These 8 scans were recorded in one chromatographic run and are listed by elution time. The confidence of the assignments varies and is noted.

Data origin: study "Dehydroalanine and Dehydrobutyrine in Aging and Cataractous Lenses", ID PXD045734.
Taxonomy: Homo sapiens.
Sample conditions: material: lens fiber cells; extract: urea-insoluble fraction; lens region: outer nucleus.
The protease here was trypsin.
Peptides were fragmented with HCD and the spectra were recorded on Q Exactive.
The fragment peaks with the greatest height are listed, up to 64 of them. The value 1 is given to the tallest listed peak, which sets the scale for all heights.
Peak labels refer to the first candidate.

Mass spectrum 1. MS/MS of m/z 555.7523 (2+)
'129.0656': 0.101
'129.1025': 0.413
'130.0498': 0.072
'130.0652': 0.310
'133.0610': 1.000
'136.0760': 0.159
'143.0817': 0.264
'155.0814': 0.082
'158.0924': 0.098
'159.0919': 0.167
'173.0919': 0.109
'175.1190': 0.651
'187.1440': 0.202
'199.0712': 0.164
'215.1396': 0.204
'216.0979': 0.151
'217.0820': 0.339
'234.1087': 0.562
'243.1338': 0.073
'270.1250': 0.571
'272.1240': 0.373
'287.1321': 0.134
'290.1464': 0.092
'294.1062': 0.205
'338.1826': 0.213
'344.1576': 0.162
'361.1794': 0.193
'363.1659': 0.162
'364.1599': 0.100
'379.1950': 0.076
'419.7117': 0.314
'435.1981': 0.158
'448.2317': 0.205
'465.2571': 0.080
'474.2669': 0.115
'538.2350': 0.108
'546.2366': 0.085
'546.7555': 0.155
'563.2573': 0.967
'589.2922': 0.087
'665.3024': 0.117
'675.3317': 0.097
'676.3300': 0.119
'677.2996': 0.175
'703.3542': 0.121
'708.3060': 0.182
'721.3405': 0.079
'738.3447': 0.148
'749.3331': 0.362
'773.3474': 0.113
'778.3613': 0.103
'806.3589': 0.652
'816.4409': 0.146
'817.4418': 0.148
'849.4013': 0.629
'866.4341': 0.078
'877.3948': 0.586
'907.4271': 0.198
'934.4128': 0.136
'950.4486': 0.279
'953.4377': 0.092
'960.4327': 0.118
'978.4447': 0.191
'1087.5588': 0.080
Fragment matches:
mz,ion
133.06,y1
234.11,y2
448.23,b3
563.26,b4
749.33,b5
806.36,b6
877.39,b7
978.44,b8
216.10,y2-18
217.08,y2-17
287.13,y3-18
344.16,y4-18
546.24,b4-17
960.43,b8-18
721.34,a5
778.36,a6
849.40,a7
950.45,a8
129.07,int GA
155.08,int AT-18
173.09,int AT
136.08,imm. Y
159.09,imm. W
Peptide matches:
1. RYQDWGATN (0.99)
Organism: Homo sapiens | Order not fixed by the main ion series: R1-Q3

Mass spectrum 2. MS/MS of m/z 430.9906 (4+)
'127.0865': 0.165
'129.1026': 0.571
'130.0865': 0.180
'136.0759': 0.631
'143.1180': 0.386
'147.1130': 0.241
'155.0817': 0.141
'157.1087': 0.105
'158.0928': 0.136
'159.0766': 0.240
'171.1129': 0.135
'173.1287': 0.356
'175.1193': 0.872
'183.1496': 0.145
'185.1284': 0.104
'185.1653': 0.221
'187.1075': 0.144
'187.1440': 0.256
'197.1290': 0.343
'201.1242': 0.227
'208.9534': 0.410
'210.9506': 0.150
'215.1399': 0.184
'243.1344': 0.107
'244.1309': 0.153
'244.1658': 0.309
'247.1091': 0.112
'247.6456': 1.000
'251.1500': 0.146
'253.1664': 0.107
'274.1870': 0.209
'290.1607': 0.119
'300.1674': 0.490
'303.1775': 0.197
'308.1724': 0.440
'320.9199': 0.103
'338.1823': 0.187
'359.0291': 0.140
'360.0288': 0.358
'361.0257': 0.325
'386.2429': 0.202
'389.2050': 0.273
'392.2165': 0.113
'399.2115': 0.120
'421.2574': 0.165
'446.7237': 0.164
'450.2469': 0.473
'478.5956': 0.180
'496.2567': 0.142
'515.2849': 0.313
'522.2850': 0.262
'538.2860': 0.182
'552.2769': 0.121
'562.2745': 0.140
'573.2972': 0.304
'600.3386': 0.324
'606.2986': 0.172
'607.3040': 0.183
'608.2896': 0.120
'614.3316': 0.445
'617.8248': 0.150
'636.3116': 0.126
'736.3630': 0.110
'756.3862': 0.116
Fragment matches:
mz,ion
175.12,y1
247.65,y3^2
389.21,y6^2
399.21,b3
562.27,b4
338.18,b5^2
614.33,b10^2
157.11,y1-18
158.09,y1-17
606.30,y4-17
515.28,y8-17^2
136.08,imm. Y
Peptide matches:
1. (cam)-GRQYLLRPGEYRR (0.60)

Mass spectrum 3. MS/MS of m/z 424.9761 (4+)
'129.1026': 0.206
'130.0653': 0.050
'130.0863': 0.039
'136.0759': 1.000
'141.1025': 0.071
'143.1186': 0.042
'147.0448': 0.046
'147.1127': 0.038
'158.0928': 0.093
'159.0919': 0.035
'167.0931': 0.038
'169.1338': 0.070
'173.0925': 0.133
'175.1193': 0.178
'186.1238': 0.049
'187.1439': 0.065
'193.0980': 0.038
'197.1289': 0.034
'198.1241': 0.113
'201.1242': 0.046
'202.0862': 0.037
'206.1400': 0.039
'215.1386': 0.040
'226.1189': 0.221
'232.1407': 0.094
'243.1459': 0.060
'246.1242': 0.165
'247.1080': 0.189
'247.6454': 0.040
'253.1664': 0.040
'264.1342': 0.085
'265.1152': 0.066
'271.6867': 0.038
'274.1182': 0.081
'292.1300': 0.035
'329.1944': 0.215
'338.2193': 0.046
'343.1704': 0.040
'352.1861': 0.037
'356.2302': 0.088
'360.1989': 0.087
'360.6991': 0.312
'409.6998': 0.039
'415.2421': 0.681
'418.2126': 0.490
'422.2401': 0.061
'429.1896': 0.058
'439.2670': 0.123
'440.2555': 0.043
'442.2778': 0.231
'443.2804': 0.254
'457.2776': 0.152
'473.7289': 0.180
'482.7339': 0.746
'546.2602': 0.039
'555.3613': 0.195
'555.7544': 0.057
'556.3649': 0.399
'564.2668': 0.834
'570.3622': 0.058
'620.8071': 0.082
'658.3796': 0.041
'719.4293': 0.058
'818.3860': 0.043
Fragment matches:
mz,ion
175.12,y1
232.14,y2
360.20,y3
360.70,y6^2
418.21,y7^2
482.73,y8^2
564.27,y9^2
620.81,y10^2
243.15,b2
356.23,b3
457.28,b4
570.36,b5
158.09,y1-17
343.17,y3-17
352.19,y6-17^2
818.39,y7-17
409.70,y7-17^2
473.73,y8-18^2
555.75,y9-17^2
226.12,b2-17
338.22,b3-18
439.27,b4-18
440.26,b4-17
187.14,int IT-28
197.13,int IT-18
215.14,int IT
136.08,imm. Y
Peptide matches:
1. (cam)-GKITLYEDRGFQGR (0.45)
2. GK(cam)ITLYEDRGFQGR (0.30)
Too few site-determining ions to place the modification firmly.

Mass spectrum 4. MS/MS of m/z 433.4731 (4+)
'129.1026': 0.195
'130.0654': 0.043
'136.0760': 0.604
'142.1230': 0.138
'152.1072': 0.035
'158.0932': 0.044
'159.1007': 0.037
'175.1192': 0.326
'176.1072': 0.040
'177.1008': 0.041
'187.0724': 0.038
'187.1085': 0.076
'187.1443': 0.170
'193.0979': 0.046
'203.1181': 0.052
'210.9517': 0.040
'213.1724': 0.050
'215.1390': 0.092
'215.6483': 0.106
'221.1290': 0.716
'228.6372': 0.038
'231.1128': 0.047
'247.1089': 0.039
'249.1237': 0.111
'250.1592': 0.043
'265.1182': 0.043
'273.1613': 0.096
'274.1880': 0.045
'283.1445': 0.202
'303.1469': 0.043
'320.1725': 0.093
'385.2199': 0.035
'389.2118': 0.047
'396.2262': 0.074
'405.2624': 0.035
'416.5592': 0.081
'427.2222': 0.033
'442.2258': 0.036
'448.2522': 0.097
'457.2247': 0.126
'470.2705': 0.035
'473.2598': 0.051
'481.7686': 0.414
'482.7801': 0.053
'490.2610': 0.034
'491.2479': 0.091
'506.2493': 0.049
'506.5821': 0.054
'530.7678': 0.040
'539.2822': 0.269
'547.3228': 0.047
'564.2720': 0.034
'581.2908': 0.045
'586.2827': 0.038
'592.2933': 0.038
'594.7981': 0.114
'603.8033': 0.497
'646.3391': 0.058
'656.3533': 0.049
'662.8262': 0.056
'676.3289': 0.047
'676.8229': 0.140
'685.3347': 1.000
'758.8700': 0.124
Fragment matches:
mz,ion
175.12,y1
389.21,y6^2
481.77,y7^2
539.28,y8^2
603.80,y9^2
685.33,y10^2
457.22,y10^3
758.87,y11^2
506.25,y11^3
215.14,b2
158.09,y1-17
646.34,y5-17
473.26,y7-17^2
530.77,y8-17^2
594.80,y9-18^2
676.33,y10-18^2
676.82,y10-17^2
187.14,a2
221.13,int TF-28
231.11,int TF-18
249.12,int TF
136.08,imm. Y
506.58,y11^3+i
Peptide matches:
1. ITFYEDK(cam)NFQGRR (0.70)

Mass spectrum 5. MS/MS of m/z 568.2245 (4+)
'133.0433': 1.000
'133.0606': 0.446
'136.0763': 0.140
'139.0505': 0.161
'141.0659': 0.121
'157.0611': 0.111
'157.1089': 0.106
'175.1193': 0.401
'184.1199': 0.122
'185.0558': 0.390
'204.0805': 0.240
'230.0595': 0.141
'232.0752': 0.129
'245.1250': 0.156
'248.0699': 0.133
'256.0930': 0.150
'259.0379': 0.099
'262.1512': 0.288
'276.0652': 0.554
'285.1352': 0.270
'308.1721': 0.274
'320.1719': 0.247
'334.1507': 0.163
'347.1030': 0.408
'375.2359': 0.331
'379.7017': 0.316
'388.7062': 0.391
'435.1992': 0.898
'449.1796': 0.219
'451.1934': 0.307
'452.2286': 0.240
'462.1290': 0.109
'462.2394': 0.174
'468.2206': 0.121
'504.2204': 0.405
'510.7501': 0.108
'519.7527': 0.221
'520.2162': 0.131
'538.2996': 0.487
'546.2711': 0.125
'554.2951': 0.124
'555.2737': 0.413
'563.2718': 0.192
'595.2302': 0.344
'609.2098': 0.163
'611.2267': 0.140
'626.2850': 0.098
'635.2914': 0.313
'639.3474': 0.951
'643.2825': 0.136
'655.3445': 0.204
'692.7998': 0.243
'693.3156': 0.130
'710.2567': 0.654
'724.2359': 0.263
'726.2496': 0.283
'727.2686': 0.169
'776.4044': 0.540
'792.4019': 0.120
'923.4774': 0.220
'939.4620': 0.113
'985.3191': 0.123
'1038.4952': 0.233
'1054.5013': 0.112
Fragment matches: none made
Peptide matches: not identified

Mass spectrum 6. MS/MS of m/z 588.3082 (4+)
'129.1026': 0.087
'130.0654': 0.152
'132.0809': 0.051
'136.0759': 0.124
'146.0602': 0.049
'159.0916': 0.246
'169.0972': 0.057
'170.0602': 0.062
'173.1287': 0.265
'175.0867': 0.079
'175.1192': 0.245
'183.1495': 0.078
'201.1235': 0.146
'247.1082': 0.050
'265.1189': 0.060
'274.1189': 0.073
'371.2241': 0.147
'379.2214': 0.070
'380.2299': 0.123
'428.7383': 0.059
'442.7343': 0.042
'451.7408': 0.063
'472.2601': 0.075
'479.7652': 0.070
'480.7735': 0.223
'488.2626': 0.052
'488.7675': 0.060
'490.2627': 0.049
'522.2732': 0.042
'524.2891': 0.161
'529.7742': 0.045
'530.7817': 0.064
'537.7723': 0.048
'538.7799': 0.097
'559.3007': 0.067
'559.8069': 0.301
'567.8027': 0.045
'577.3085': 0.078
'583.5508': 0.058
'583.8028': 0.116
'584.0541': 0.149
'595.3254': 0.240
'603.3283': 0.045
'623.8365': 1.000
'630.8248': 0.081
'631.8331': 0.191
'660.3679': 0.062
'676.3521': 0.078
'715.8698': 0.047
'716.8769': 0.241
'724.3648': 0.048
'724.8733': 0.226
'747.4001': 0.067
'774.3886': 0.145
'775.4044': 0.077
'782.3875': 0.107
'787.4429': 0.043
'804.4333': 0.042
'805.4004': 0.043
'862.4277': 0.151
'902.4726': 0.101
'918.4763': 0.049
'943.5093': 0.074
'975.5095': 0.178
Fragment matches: none made
Peptide matches: no confident match

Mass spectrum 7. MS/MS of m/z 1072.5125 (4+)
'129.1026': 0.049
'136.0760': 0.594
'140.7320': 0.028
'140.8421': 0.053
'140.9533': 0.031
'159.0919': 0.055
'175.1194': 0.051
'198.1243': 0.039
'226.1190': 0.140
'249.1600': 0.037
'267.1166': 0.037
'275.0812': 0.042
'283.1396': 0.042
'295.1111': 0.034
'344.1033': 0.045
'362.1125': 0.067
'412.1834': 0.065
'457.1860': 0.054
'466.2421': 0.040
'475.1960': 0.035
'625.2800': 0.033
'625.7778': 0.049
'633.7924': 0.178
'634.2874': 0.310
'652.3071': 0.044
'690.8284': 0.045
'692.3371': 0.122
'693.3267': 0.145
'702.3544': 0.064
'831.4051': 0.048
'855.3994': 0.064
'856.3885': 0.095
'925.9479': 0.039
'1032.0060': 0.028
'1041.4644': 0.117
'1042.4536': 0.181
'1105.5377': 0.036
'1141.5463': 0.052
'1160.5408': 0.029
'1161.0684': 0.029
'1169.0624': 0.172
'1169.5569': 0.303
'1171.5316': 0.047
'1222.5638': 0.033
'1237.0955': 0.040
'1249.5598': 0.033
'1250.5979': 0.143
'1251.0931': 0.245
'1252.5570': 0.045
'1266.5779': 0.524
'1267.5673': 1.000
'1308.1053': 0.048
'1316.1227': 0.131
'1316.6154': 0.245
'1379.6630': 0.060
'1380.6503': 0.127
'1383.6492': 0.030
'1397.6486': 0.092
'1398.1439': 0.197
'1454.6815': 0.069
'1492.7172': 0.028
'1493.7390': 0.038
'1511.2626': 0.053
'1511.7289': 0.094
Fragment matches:
mz,ion
175.12,y1
466.24,y3
692.34,y5
855.40,y6
1041.46,y8
1267.57,y10
634.29,y10^2
1380.65,y11
690.83,y11^2
1493.74,y12
1492.72,y24^2
275.08,b2
362.11,b3
475.20,b4
702.35,b6
831.41,b7
652.31,b12^2
925.95,b16^2
1169.06,b21^2
1250.60,b22^2
1316.12,b23^2
1397.65,b24^2
1249.56,y10-18
625.28,y10-18^2
625.78,y10-17^2
344.10,b3-18
457.19,b4-18
693.33,b13-17^2
1160.54,b21-17^2
267.12,int YM-28
295.11,int YM
136.08,imm. Y
159.09,imm. W
1169.56,b21^2+i
1251.09,b22^2+i
1316.62,b23^2+i
1398.14,b24^2+i
Peptide matches:
1. C(cam)NSIKVEGGTWAVYERPNFAGYMYILPQ(deam)GEYPEYQR (0.40)
2. C(cam)NSIKVEGGTWAVYERPN(deam)FAGYMYILPQGEYPEYQR (0.25)
3. C(cam)NSIKVEGGTWAVYERPNFAGYMYILPQGEYPEYQ(deam)R (0.15)
Too few site-determining ions to place the modification firmly.

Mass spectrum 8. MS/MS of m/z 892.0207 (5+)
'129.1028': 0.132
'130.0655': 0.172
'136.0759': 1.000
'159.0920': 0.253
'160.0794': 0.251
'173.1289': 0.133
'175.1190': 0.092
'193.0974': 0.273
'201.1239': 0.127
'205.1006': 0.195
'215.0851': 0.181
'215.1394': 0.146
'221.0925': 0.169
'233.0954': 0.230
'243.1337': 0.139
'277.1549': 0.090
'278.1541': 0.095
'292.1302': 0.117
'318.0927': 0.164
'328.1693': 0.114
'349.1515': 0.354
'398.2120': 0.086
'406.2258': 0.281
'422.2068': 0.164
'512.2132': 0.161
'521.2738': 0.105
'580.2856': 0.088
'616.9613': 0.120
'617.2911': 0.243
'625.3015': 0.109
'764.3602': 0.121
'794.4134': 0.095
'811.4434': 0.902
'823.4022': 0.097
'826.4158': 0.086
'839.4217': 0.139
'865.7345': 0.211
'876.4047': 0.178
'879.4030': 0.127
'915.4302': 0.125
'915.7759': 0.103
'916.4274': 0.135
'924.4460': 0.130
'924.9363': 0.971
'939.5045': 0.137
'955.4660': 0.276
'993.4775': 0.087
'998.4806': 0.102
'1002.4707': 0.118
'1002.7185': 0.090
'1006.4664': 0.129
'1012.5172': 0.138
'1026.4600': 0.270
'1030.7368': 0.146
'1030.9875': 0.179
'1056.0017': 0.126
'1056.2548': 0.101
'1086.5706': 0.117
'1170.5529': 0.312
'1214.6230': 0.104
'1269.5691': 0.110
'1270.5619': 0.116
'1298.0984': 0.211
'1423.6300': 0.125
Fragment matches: none made
Peptide matches: none found